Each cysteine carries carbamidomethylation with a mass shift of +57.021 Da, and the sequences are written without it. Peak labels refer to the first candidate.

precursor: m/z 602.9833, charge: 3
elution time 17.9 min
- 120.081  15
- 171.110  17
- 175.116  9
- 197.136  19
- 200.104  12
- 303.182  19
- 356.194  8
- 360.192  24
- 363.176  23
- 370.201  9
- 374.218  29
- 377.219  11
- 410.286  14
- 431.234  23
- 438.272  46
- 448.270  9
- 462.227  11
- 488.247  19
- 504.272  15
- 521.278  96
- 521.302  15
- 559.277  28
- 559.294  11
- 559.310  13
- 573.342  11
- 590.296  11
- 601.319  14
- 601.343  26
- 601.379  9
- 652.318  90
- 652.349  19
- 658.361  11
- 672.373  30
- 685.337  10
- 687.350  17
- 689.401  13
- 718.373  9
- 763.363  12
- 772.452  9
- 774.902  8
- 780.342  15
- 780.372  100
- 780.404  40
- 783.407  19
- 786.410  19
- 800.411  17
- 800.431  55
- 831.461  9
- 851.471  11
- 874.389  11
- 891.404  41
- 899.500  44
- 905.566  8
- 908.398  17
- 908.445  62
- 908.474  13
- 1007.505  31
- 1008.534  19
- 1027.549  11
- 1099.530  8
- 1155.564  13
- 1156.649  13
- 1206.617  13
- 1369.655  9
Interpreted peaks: 120.08 = F immonium, 171.11 = b_2, 175.12 = y_1, 200.10 = internal AQ, 303.18 = y_2, 356.19 = internal QVQ, 360.19 = internal PVY, 374.22 = y_3, 438.27 = b_5, 521.28 = y_4, 573.34 = a_6, 601.34 = b_6, 652.32 = y_5, 672.37 = b_7, 685.34 = y_11 2+, 763.36 = y_6-NH3, 780.37 = y_6, 783.41 = y_13 2+, 800.43 = b_8, 891.40 = y_7-NH3, 899.50 = b_9, 908.45 = y_7, 1007.51 = y_8, 1027.55 = b_10, 1206.62 = y_10, 1369.66 = y_11
Possible identities:
#1 LGAPVYAQVQQMFAQR	0.99
Modifications: none
Formula: C81H127N23O22S
Calculated mass: 1805.9247 Da
Precursor error: +1.9 ppm
Matched intensity: 60%
Bond coverage: 13 of 15
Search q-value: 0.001
Neutral mass: 1805.928 Da

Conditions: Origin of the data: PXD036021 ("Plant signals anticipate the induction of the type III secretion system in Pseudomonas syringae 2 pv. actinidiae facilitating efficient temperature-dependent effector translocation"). Species of origin: Pseudomonas syringae. The sample was digested using trypsin. Which instrument? TripleTOF 5600.